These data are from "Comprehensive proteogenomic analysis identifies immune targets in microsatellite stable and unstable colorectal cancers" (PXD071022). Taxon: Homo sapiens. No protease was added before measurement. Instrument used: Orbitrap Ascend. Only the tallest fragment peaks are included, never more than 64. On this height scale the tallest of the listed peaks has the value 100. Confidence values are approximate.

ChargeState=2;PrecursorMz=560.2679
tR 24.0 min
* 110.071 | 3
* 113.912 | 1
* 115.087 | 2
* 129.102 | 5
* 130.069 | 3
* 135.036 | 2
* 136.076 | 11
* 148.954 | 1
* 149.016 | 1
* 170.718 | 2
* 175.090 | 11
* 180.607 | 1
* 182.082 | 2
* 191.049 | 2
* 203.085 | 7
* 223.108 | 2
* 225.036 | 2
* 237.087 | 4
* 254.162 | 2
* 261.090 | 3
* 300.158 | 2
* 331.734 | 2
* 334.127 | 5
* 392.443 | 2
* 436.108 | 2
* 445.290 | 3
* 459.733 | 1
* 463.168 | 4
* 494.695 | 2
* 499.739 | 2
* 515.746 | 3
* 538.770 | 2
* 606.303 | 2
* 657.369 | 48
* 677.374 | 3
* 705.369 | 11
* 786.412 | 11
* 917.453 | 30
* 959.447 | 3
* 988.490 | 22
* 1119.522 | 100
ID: MAMEPDRKAA (very high, 99%)
Elemental formula: C45H78N14O15S2
Theoretical neutral mass: 1118.5212 Da
Precursor error: -0.0 ppm
Bonds covered: 7 of 9
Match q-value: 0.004
Protein match: Catenin beta-1 (CTNNB1, P35222)
Location: 12-21
Measured neutral mass: 1118.521 Da
Fragment annotation: 175.09 (a2+), 203.09 (b2+), 261.09 (int(ME)), 334.13 (b3+), 445.29 (y4+), 463.17 (b4+), 515.75 (b9++), 657.37 (y6+), 786.41 (y7+), 917.45 (y8+), 959.45 (b8+), 988.49 (y9+)